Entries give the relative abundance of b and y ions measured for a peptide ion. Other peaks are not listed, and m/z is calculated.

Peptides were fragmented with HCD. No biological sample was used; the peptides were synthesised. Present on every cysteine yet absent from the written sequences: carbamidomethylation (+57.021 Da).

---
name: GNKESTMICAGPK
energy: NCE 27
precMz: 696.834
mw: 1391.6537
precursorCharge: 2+
mass_to_charge: [172.072, 244.166, 300.167, 301.187, 372.224, 429.209, 516.241, 532.255, 611.302, 617.289, 645.339, 668.323, 776.379, 861.413, 877.427, 964.459, 1093.502, 1149.503, 1221.597]
height: [5, 13, 15, 9, 7, 35, 12, 19, 58, 8, 22, 7, 21, 7, 35, 90, 100, 6, 6]
ion: ["b2", "y2", "b3", "y3", "y4", "b4", "b5", "y5", "y11^2+", "b6", "y6", "y12^2+", "y7", "b8", "y8", "y9", "y10", "b11", "y11"]

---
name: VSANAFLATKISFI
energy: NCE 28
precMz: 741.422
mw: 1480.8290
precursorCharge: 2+
mass_to_charge: [132.102, 187.108, 258.145, 279.170, 366.202, 372.188, 443.225, 479.286, 502.282, 558.824, 590.293, 602.340, 607.381, 648.372, 675.874, 703.377, 708.429, 774.414, 779.466, 875.462, 892.550, 1003.557, 1039.619, 1110.656, 1116.641, 1203.673, 1224.699, 1295.736, 1350.742, 1382.768]
height: [21, 26, 7, 85, 17, 25, 51, 8, 9, 3, 23, 16, 38, 20, 6, 21, 64, 11, 100, 6, 99, 12, 88, 29, 38, 40, 17, 11, 6, 7]
ion: ["y1", "b2", "b3", "y2", "y3", "b4", "b5", "y4", "b10^2+", "b11^2+", "b6", "b12^2+", "y5", "y12^2+", "b13^2+", "b7", "y6", "b8", "y7", "b9", "y8", "b10", "y9", "y10", "b11", "b12", "y11", "y12", "b13", "y13"]

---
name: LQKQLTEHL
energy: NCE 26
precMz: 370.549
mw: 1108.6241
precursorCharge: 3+
mass_to_charge: [132.102, 242.150, 249.655, 250.129, 269.161, 306.197, 306.671, 370.245, 370.701, 398.203, 421.243, 434.748, 489.772, 498.303, 498.777, 499.251, 611.388, 612.335, 740.394, 841.478, 868.489]
height: [11, 19, 2, 2, 60, 1, 2, 8, 2, 19, 1, 46, 100, 22, 24, 72, 1, 35, 19, 1, 2]
ion: ["y1", "b2", "b4^2+", "y4^2+", "y2", "b5^2+", "y5^2+", "b3", "y6^2+", "y3", "b7^2+", "y7^2+", "b8^2+", "b4", "y8^2+", "y4", "b5", "y5", "y6", "b7", "y7"]

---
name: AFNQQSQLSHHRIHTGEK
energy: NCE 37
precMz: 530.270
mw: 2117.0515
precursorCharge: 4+
mass_to_charge: [147.113, 219.113, 276.155, 333.177, 420.738, 434.225, 489.267, 510.603, 557.797, 571.273, 571.283, 601.313, 657.855, 684.367, 721.884, 765.400, 829.430, 840.469, 977.528, 1201.619]
height: [39, 53, 5, 23, 10, 45, 35, 7, 34, 27, 27, 67, 59, 8, 19, 100, 30, 9, 21, 6]
ion: ["y1", "b2", "y2", "y3", "y7^2+", "y4", "y8^2+", "y13^3+", "y9^2+", "b10^2+", "y5", "y10^2+", "y11^2+", "y6", "y12^2+", "y13^2+", "y14^2+", "y7", "y8", "y10"]

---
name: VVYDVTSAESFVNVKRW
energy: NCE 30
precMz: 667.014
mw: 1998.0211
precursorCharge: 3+
mass_to_charge: [199.144, 205.097, 351.706, 361.198, 362.207, 401.240, 474.774, 477.234, 489.293, 518.290, 576.303, 582.812, 588.362, 618.330, 661.846, 677.350, 702.405, 712.370, 761.904, 801.473, 819.418, 819.922, 900.949, 948.541, 950.484, 1035.573, 1164.616, 1235.653, 1322.685, 1423.733, 1522.801, 1638.837]
height: [98, 10, 1, 23, 9, 2, 3, 19, 19, 9, 2, 9, 10, 19, 39, 1, 32, 85, 45, 22, 45, 37, 100, 15, 7, 31, 24, 15, 20, 15, 2, 1]
ion: ["b2", "y1", "y5^2+", "y2", "b3", "y6^2+", "y7^2+", "b4", "y3", "y8^2+", "b5", "y9^2+", "y4", "y10^2+", "y11^2+", "b6", "y5", "y12^2+", "y13^2+", "y6", "y14^2+", "b15^2+", "y15^2+", "y7", "y16^2+", "y8", "y9", "y10", "y11", "y12", "y13", "b15"]

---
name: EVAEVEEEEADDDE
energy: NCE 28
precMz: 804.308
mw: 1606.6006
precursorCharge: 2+
mass_to_charge: [148.060, 229.118, 263.087, 300.155, 378.114, 429.198, 528.266, 657.309, 693.221, 915.394, 1044.437]
height: [100, 35, 77, 59, 30, 47, 34, 48, 26, 22, 35]
ion: ["y1", "b2", "y2", "b3", "y3", "b4", "b5", "b6", "y6", "b8", "b9"]

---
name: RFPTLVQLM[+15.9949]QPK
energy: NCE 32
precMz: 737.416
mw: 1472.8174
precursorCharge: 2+
mass_to_charge: [147.113, 244.166, 372.224, 478.290, 615.361, 714.430, 842.488, 955.572, 1102.608, 1230.666]
height: [20, 100, 9, 10, 19, 20, 31, 17, 19, 26]
ion: ["y1", "y2", "y3", "b8^2+", "b5", "b6", "b7", "b8", "b9", "b10"]

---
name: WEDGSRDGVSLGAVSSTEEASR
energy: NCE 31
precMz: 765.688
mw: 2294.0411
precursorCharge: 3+
mass_to_charge: [175.119, 262.151, 316.129, 333.188, 462.231, 591.273, 630.286, 665.805, 692.321, 779.353, 866.385, 903.359, 932.953, 965.453, 990.467, 1002.428, 1036.491, 1054.988, 1089.460, 1093.512, 1202.544, 1259.565, 1330.602, 1429.671]
height: [7, 3, 11, 6, 9, 12, 11, 7, 18, 30, 100, 3, 10, 31, 22, 10, 9, 12, 10, 30, 7, 8, 16, 2]
ion: ["y1", "y2", "b2", "y3", "y4", "y5", "b12^2+", "b13^2+", "y6", "y7", "y8", "b8", "y19^2+", "y9", "y20^2+", "b9", "y10", "y21^2+", "b10", "y11", "b11", "b12", "b13", "b14"]

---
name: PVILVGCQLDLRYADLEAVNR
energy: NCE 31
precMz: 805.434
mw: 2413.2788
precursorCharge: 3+
mass_to_charge: [175.119, 197.128, 289.162, 310.213, 423.297, 459.267, 522.365, 588.310, 603.815, 660.357, 701.394, 717.870, 774.412, 838.442, 857.453, 918.457, 946.968, 996.502, 1053.044, 1109.586, 1159.120, 1319.707]
height: [12, 100, 2, 71, 31, 9, 7, 2, 2, 37, 22, 5, 4, 4, 3, 8, 57, 36, 27, 21, 4, 3]
ion: ["y1", "b2", "y2", "b3", "b4", "y4", "b5", "y5", "y10^2+", "y11^2+", "y6", "y12^2+", "y13^2+", "y14^2+", "b15^2+", "y15^2+", "y16^2+", "y17^2+", "y18^2+", "y19^2+", "y20^2+", "y11"]

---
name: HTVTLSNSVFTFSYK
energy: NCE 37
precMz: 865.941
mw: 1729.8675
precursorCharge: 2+
mass_to_charge: [147.113, 239.114, 310.176, 338.182, 397.208, 544.277, 645.324, 792.393, 840.421, 939.489, 1179.568]
height: [28, 100, 28, 9, 32, 22, 20, 25, 14, 8, 8]
ion: ["y1", "b2", "y2", "b3", "y3", "y4", "y5", "y6", "b8", "b9", "y10"]

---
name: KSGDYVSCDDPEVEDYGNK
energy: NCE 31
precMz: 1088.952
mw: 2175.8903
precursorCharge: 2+
mass_to_charge: [147.113, 216.134, 261.156, 273.156, 318.177, 388.183, 481.241, 551.246, 596.267, 650.314, 677.267, 725.310, 737.346, 824.378, 848.836, 897.377, 953.421, 1012.404, 1050.474, 1127.431, 1165.501, 1280.528, 1353.526, 1440.558, 1452.595, 1527.590, 1581.637, 1626.659, 1696.664]
height: [9, 5, 18, 2, 36, 38, 66, 15, 31, 45, 1, 35, 11, 19, 2, 6, 2, 19, 100, 74, 16, 7, 10, 6, 6, 17, 1, 2, 5]
ion: ["y1", "b2", "y2", "b3", "y3", "b4", "y4", "b5", "y5", "b6", "b12^2+", "y6", "b7", "y7", "b15^2+", "b8", "y8", "b9", "y9", "b10", "y10", "y11", "b12", "y12", "b13", "y13", "b14", "y14", "b15"]

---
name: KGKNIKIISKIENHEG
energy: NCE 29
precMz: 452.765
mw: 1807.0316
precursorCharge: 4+
mass_to_charge: [186.124, 205.082, 314.219, 335.224, 342.141, 349.659, 370.917, 391.766, 408.611, 413.706, 423.238, 428.262, 448.308, 456.184, 457.222, 491.824, 513.764, 535.326, 541.346, 541.646, 555.872, 560.653, 570.306, 585.226, 634.354, 669.441, 698.310, 747.917, 826.405, 913.437]
height: [17, 11, 6, 23, 19, 25, 6, 25, 7, 15, 10, 14, 12, 23, 30, 21, 59, 34, 41, 13, 40, 100, 92, 69, 24, 10, 37, 14, 11, 22]
ion: ["b2", "y2", "b3", "b6^2+", "y3", "y6^2+", "b10^3+", "b7^2+", "b11^3+", "y7^2+", "y11^3+", "b4", "b8^2+", "y4", "y8^2+", "b9^2+", "y9^2+", "b14^3+", "b5", "y14^3+", "b10^2+", "y15^3+", "y10^2+", "y5", "y11^2+", "b6", "y6", "y13^2+", "y7", "y8"]